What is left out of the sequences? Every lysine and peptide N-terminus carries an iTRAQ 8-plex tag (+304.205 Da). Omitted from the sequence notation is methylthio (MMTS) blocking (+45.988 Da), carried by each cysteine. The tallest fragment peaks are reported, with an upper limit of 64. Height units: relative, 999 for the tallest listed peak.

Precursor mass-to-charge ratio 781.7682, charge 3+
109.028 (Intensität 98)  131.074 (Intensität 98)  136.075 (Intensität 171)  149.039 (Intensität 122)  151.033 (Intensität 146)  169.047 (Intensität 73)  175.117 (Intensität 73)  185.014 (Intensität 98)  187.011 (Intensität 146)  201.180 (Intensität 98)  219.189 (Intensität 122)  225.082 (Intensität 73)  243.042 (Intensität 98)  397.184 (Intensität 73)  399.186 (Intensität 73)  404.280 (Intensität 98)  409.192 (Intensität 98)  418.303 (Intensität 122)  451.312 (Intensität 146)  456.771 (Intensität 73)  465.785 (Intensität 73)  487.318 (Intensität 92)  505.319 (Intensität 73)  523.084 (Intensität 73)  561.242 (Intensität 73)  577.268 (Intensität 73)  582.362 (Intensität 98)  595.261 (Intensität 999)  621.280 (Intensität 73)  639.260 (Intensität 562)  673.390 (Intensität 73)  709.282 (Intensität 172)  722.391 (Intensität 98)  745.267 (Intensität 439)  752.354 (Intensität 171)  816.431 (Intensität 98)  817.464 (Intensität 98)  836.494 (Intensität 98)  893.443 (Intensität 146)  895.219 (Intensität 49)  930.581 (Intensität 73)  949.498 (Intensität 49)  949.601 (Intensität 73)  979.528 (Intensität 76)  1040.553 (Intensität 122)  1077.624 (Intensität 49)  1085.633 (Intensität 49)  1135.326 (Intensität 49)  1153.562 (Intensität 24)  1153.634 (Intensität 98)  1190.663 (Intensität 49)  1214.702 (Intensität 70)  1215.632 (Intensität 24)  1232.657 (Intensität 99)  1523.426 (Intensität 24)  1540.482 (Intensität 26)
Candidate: VTPQSLFILFGVYGDVQR [probable]
Mods: only the fixed ones | Chemical formula: C103[13C]7H171N26[15N]O29 | Calculated mass: 2342.2941 Da | Intensity explained: 12% | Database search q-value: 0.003 | Observed mass: 2342.283 Da | Stretches of unproven order: P3-S5, L6-F7, I8-F10, G11-Q17
What each peak is:
175.117  y1
893.443  y8
404.280  b1
505.319  b2
817.464  b5
1077.624  b7
487.318  b2-H2O
136.075  imm. Y

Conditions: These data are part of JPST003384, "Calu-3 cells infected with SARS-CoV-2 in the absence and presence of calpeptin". The sample was taken from Homo sapiens. Recorded for this sample: strain: Calu-3; material: cells. Digestion protease: trypsin. MS/MS acquired on TripleTOF 5600.